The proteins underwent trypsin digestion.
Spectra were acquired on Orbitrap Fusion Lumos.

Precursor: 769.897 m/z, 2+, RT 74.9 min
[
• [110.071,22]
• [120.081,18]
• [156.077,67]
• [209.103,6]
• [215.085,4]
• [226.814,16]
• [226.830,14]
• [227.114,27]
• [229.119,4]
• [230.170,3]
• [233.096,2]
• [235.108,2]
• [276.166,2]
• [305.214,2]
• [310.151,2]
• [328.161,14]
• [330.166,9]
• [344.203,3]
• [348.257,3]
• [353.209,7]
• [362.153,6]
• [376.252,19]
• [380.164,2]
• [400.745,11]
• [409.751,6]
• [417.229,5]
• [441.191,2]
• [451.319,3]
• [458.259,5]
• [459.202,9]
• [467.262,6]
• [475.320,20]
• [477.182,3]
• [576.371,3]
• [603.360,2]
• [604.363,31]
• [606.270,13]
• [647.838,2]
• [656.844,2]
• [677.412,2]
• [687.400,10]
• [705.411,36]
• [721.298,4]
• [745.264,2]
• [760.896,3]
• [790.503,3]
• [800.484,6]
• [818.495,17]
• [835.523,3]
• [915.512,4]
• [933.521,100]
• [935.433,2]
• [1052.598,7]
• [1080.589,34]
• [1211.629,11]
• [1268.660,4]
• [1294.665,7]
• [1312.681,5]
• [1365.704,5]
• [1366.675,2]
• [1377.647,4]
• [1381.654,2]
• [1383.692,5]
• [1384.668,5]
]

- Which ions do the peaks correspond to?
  {"156.077": "y1", "227.114": "y2", "328.161": "y3", "459.202": "y4", "606.270": "y5", "721.298": "y6", "935.433": "y8", "376.252": "b1", "475.320": "b2", "604.363": "b3", "705.411": "b4", "818.495": "b5", "933.521": "b6", "1080.589": "b7", "1211.629": "b8", "1312.681": "b9", "209.103": "y2-H2O", "310.151": "y3-H2O", "441.191": "y4-H2O", "687.400": "b4-H2O", "800.484": "b5-H2O", "915.512": "b6-H2O", "1294.665": "b9-H2O", "1365.704": "b10-H2O", "348.257": "a1", "576.371": "a3", "677.412": "a4", "790.503": "a5", "1052.598": "a7", "760.896": "prec-H2O 2+", "215.085": "MT-H2O internal", "229.119": "VE internal", "233.096": "MT internal", "330.166": "VET internal", "362.153": "FMT-H2O internal", "380.164": "FMT internal", "110.071": "immonium H", "120.081": "immonium F", "305.214": "tag ion"}

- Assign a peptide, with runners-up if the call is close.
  {"(+304.21)-AVETIDFMTAH": "99%"}

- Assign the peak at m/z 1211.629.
  That peak, m/z 1211.629, is b8: the first 8 residues (AVETIDFM), charge 1+.

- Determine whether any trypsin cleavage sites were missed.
  Missed cleavages: none.